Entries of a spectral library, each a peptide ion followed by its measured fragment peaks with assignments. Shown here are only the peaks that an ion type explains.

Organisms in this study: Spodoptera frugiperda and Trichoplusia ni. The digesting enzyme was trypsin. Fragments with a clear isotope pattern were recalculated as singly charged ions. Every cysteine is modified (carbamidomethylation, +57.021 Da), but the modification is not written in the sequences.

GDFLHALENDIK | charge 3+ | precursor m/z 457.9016
110.07;72 "Imm-H",120.08;100 "Imm-F",129.10;40 "y1-H2O",130.09;35 "y1-NH3"
145.06;36 "a2",147.11;63 "y1",173.06;33 "b2",242.19;6 "y2-H2O"
260.20;63 "y2",322.19;17 "LHA internal",341.11;6 "END-H2O internal",359.12;6 "END internal"
375.22;6 "y3",398.22;26 "FLH internal",451.23;5 "HALE internal",469.26;9 "FLHA internal"
489.27;13 "y4",618.31;14 "y5",731.39;17 "y6",802.43;39 "y7"
939.49;47 "y8",1052.57;7 "y9"
Conf.: 99%

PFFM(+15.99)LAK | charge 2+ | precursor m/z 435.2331
120.08;99 "Imm-F",129.10;47 "y1-H2O",130.09;36 "y1-NH3",147.11;46 "y1"
200.14;7 "y2-H2O",201.12;6 "y2-NH3",217.13;100 "a2",218.15;25 "y2"
233.13;5 "M(+15.99)L-CO internal",245.13;29 "b2",261.13;10 "M(+15.99)L internal",267.15;7 "FF-CO internal"
295.11;28 "FM(+15.99) internal",295.14;12 "FF internal",331.23;24 "y3",332.16;6 "M(+15.99)LA internal"
392.20;21 "b3",408.19;16 "FM(+15.99)L internal",414.27;19 "y4-CH4SO",442.18;22 "FFM(+15.99) internal"
475.23;7 "b4-CH4SO",478.27;8 "y4",479.23;4 "FM(+15.99)LA internal",539.23;34 "b4"
561.34;45 "y5-CH4SO",624.32;4 "a5",625.34;26 "y5",652.32;4 "b5"
708.41;63 "y6-CH4SO",772.41;25 "y6"
Conf.: 99%